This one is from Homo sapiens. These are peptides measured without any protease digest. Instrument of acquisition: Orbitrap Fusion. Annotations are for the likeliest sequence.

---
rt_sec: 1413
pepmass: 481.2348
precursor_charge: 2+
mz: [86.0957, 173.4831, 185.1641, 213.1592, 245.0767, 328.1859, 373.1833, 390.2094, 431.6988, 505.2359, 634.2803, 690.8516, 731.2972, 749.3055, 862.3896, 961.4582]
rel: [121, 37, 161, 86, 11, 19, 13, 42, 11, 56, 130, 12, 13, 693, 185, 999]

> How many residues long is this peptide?
Residues: 9.

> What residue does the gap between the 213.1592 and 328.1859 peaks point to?
The interval measures 115.0267 and matches aspartate (D), residue mass 115.0269.

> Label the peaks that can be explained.
390.2094	y4
505.2359	y5 +D
634.2803	y6 +E
749.3055	y7 +D
862.3896	y8 +L
431.6988	y8++
213.1592	b2 +VL
328.1859	b3 +D
373.1833	y4-NH3
731.2972	y7-H2O
185.1641	a2
961.4582	precursor
245.0767	internal-DE
86.0957	Imm-L/I

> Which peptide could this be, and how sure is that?
VLDEDRSGA
Confidence in the match: 0.99

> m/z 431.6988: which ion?
m/z 431.6988 is identified as y8++, representing the last 8 residues (LDEDRSGA), charge 2+.

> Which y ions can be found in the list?
y4, y5, y6, y7 and y8.

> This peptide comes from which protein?
Transcription elongation factor SPT5 (SUPT5H, O00267), residues 114 to 122.

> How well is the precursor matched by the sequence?
Against the calculated m/z of 481.2329, the error is +4.0 ppm.